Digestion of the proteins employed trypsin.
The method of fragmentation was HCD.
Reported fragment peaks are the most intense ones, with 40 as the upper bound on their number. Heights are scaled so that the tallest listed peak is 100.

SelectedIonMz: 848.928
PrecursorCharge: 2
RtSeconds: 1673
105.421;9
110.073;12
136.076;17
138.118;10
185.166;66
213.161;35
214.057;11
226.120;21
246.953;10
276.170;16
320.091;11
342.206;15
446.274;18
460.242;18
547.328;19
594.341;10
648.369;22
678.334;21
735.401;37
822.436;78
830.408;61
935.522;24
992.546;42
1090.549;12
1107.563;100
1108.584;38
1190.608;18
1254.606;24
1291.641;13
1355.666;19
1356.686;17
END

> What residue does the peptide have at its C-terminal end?
Arginine, R.

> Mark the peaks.
276.170 -> y2 | 446.274 -> y4 | 547.328 -> y5 | 648.369 -> y6 | 735.401 -> y7 | 822.436 -> y8 | 935.522 -> y9 | 992.546 -> y10 | 1107.563 -> y11 | 1254.606 -> y12 | 1355.666 -> y13 | 678.334 -> y13^2 | 213.161 -> b2 | 342.206 -> b3 | 1090.549 -> y11-17 | 1190.608 -> y12-64 | 185.166 -> a2 | 320.091 -> internal M[+15.9949]N[+0.9840]G

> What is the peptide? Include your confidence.
* VIETM[+15.9949]N[+0.9840]GLSSTTAVTR 99%